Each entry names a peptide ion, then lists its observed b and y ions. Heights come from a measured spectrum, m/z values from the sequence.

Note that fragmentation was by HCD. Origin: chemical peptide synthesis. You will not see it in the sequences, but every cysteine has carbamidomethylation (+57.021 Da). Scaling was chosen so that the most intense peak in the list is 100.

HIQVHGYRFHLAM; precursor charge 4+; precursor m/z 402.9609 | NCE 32
150.058 100 y1
221.095 24 y2
251.150 74 b2
308.172 28 b5 2+
379.209 23 b3
380.202 6 b9 3+
410.878 6 y10 3+
425.888 46 b10 3+
478.277 35 b4
496.265 20 b8 2+
569.799 28 b9 2+
638.328 67 b10 2+

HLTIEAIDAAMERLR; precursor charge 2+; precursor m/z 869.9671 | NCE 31
175.119 32 y1
251.150 75 b2
288.203 7 y2
352.198 20 b3
423.734 6 y7 2+
444.304 14 y3
465.282 8 b4
573.308 5 y10 2+
594.325 21 b5
665.362 13 b6
694.372 4 y12 2+
726.369 4 b13 2+
744.896 25 y13 2+
775.424 5 y6
778.446 11 b7
801.438 12 y14 2+
846.461 100 y7
893.473 60 b8
961.488 14 y8
1074.572 7 y9
1145.609 17 y10
1295.630 4 b12
1387.736 7 y12
1488.784 21 y13
1564.815 5 b14

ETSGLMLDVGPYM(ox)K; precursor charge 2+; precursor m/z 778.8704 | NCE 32
147.113 37 y1
231.098 17 b2
294.148 32 y2
375.151 13 b4
488.235 23 b5
554.264 53 y4
611.286 100 y5
710.354 62 y6
825.381 80 y7
938.465 65 y8
1069.506 84 y9
1182.590 12 y10
1239.611 13 y11
1326.643 16 y12

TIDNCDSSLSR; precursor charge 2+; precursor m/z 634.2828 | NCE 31
175.119 10 y1
215.139 29 b2
262.151 9 y2
330.166 8 b3
375.235 4 y3
412.682 3 y7 2+
444.209 4 b4
462.267 9 y4
469.703 2 y8 2+
527.217 2 y9 2+
549.299 23 y5
583.759 4 y10 2+
604.240 2 b5
664.326 24 y6
824.357 21 y7
938.400 25 y8
1053.427 100 y9

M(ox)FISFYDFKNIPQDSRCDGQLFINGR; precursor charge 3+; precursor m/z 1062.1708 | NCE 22
175.119 40 y1
295.111 35 b2
408.195 68 b3
495.227 23 b4
711.842 100 b11 2+
711.849 100 y12 2+
881.911 89 b14 2+
881.918 89 y15 2+
904.500 53 y8
995.482 46 y17 2+
1133.063 84 y19 2+
1141.006 44 b18 2+
1190.577 47 y20 2+
1272.108 51 y21 2+
1345.643 27 y22 2+
1389.159 91 y23 2+
1422.676 40 b11
1422.691 40 y12

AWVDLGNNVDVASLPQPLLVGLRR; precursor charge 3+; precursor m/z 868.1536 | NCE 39
175.119 54 y1
258.124 100 b2
357.192 8 b3
357.243 8 y6 2+
462.311 19 y8 2+
472.219 7 b4
501.326 6 y4
574.867 33 y10 2+
585.303 6 b5
631.409 5 y11 2+
674.925 8 y12 2+
710.443 17 y13 2+
759.978 60 y14 2+
817.491 15 y15 2+
867.025 8 y16 2+
923.615 12 y8
924.047 9 y17 2+
981.068 6 y18 2+
1009.579 28 y19 2+
1066.121 18 y20 2+
1123.634 11 y21 2+
1148.726 18 y10
1173.169 10 y22 2+

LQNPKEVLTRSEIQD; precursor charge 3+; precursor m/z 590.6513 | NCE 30
134.045 40 y1
242.150 28 b2
262.103 10 y2
356.193 10 b3
698.383 100 b12 2+
710.383 7 b6
754.925 96 b13 2+
809.452 5 b7
818.954 27 b14 2+
848.411 7 y7

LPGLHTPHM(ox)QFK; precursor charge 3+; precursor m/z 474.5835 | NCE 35
147.113 100 y1
211.144 32 b2
268.166 32 b3
294.181 22 y2
353.671 9 y5 2+
358.708 29 b7 2+
402.197 25 y6 2+
422.240 17 y3
452.721 19 y7 2+
521.250 21 y8 2+
569.275 28 y4
577.792 12 y9 2+
606.303 62 y10 2+
638.319 9 b11 2+
654.830 61 y11 2+
706.334 20 y5
803.387 60 y6
904.435 19 y7

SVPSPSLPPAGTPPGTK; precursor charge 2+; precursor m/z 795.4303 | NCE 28
147.113 1 y1
187.108 3 b2
284.160 1 b3
371.193 2 b4
402.235 1 y4
461.753 21 y10 2+
499.287 14 y5
518.295 2 y11 2+
600.335 1 y6
610.338 42 y13 2+
653.854 2 y14 2+
657.357 2 y7
668.361 3 b7
702.380 52 y15 2+
728.394 1 y8
751.914 1 y16 2+
825.446 9 y9
922.499 100 y10
1035.583 3 y11
1091.573 1 b12
1122.615 3 y12
1219.668 14 y13
1306.700 2 y14
1403.753 3 y15

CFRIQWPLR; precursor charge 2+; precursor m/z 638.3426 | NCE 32
175.119 100 y1
308.106 8 b2
385.256 33 y3
464.207 12 b3
494.745 9 b7 2+
571.335 31 y4
699.394 24 y5
705.350 18 b5
812.478 34 y6
891.429 40 b6
1101.566 35 b8

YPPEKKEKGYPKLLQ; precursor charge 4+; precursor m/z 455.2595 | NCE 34
147.076 100 y1
260.160 32 y2
261.123 31 b2
299.700 16 y5 2+
353.194 5 b9 3+
373.245 4 y3
444.606 2 y11 3+
473.790 5 y8 2+
487.219 3 b4
501.340 9 y4
519.971 57 y13 3+
529.287 46 b9 2+
538.311 4 y9 2+
552.322 66 y14 3+
598.392 63 y5
602.358 8 y10 2+
610.819 3 b10 2+
659.346 3 b11 2+
666.406 14 y11 2+
723.393 4 b12 2+
730.927 12 y12 2+
761.456 5 y6
779.454 39 y13 2+
818.477 13 y7
946.572 5 y8
1057.568 14 b9
1075.615 4 y9
1203.710 5 y10

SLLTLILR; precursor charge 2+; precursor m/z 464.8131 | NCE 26
175.119 4 y1
201.123 67 b2
257.689 1 y4 2+
288.203 6 y2
308.213 1 y5 2+
314.207 14 b3
364.755 11 y6 2+
401.287 20 y3
415.255 6 b4
421.297 1 y7 2+
514.371 33 y4
528.339 1 b5
615.419 87 y5
641.423 1 b6
728.503 100 y6
841.587 1 y7

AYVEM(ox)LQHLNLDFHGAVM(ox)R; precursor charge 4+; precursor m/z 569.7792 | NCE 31
175.119 10 y1
235.108 100 b2
322.154 2 y2
334.176 7 b3
343.674 50 y6 2+
417.208 77 y7 2+
421.223 6 y3
474.721 7 y8 2+
475.907 3 y12 3+
492.260 11 y4
531.263 8 y9 2+
549.281 84 y5
551.273 6 b9 2+
556.288 16 y14 3+
588.285 16 y10 2+
605.299 38 y15 3+
644.827 20 y11 2+
648.314 56 y16 3+
681.336 81 y17 3+
686.340 24 y6
713.356 46 y12 2+
735.691 6 y18 3+
777.386 11 y13 2+
833.409 10 y7
833.928 15 y14 2+
907.445 6 y15 2+
948.436 7 y8
1175.563 5 y10
1288.647 2 y11

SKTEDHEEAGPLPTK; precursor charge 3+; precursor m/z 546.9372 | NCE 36
147.113 24 y1
216.134 24 b2
248.160 20 y2
278.179 2 y5 2+
306.689 1 y6 2+
317.182 2 b3
345.213 100 y3
349.659 6 b6 2+
414.180 6 b7 2+
446.225 1 b4
458.297 4 y4
478.701 5 b8 2+
514.220 2 b9 2+
539.780 10 y10 2+
542.731 15 b10 2+
555.350 7 y5
561.251 5 b5
591.257 12 b11 2+
597.293 9 y11 2+
612.372 16 y6
647.799 4 b12 2+
661.815 4 y12 2+
683.409 19 y7
698.310 7 b6
712.339 28 y13 2+
776.386 1 y14 2+
812.451 14 y8
827.353 2 b7
941.494 13 y9
956.396 1 b8
1027.433 1 b9
1078.553 2 y10
1084.454 9 b10
1193.580 3 y11
1294.591 2 b12